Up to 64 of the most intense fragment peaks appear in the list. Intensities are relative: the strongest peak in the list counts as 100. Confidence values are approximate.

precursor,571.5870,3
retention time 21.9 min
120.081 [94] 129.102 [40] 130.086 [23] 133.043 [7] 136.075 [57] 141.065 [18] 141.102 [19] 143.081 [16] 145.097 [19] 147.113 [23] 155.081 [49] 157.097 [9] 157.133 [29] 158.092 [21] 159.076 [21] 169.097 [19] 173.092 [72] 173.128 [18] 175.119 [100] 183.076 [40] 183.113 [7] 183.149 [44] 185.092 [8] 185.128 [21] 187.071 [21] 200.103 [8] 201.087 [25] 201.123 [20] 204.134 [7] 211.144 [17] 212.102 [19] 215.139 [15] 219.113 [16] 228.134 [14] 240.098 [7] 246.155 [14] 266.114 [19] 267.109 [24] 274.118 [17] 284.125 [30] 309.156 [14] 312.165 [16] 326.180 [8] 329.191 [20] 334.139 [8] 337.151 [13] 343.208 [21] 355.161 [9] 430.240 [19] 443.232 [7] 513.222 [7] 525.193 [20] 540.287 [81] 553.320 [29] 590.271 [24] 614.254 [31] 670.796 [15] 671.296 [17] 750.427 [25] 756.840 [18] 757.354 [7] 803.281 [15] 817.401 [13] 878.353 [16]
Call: EATALSDADVQC[+57.0215]SPAR + a sodium ion in place of a proton (+21.982 Da) (site open)
Reliability: 90%
Measured neutral mass: 1711.739 Da
Peaks accounted for: 175.119 y1; 246.155 y2; 343.208 y3; 430.240 y4; 590.271 y5; 817.401 y7; 513.222 y9²⁺; 614.254 y11²⁺; 670.796 y12²⁺; 756.840 y14²⁺; 201.087 b2; 158.092 y1-NH3; 326.180 y3-NH3; 183.076 b2-H2O; 284.125 b3-H2O; 355.161 b4-H2O; 878.353 b9-H2O; 173.092 a2; 133.043 immonium C(cam); 671.296 y12²⁺+i

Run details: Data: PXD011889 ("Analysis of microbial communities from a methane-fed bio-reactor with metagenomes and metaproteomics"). Conditions of this sample: organism: bioreactor microbial community (Methylocystis, Pseudoxanthomonas, Meiothermus); treatment: methane with selenate as electron acceptor. Enzymatic digestion was performed using trypsin. Instrument = Q Exactive Plus; fragmentation = HCD.